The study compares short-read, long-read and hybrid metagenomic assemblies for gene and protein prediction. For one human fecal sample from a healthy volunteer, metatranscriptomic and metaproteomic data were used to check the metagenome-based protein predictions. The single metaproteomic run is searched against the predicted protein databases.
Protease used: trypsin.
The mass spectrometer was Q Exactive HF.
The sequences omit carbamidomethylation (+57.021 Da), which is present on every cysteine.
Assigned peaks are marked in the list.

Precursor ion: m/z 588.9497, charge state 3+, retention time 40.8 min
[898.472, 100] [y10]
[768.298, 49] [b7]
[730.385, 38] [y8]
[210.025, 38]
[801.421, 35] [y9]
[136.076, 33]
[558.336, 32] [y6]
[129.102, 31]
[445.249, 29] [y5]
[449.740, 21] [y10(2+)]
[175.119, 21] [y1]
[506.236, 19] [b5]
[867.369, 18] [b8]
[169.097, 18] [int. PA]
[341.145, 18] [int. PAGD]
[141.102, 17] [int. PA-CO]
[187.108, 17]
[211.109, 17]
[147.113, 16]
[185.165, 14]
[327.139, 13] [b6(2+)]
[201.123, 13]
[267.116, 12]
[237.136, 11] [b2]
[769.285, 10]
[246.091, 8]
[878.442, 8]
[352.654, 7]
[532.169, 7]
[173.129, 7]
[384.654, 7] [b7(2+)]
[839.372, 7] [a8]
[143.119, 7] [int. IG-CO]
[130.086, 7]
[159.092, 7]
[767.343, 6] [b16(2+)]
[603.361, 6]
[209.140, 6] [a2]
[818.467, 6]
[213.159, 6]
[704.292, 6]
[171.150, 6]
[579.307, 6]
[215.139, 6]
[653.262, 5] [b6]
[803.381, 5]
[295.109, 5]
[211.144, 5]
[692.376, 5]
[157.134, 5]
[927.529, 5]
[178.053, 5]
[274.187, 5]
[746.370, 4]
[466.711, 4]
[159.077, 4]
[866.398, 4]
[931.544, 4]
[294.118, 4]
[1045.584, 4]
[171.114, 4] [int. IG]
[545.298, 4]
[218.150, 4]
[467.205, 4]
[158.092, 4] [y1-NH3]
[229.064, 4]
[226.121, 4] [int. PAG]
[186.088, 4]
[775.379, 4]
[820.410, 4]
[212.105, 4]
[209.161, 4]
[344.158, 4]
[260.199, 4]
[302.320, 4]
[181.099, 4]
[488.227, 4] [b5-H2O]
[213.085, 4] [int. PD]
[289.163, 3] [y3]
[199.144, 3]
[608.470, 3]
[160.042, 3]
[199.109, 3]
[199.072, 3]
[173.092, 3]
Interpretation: HVGPDM[+15.9949]DVPAGDIGVGGR, probability 0.99
Mods: oxidation on M6 | Chemical formula: C73H117N23O26S | Precursor error: +0.7 ppm | Matched intensity: 54% | Backbone bonds with an ion: 12 of 17 | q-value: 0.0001 | Observed mass: 1763.827 Da | Order not fixed by the main ion series: H1-V2, G3-D5, G11-D12, G14-V15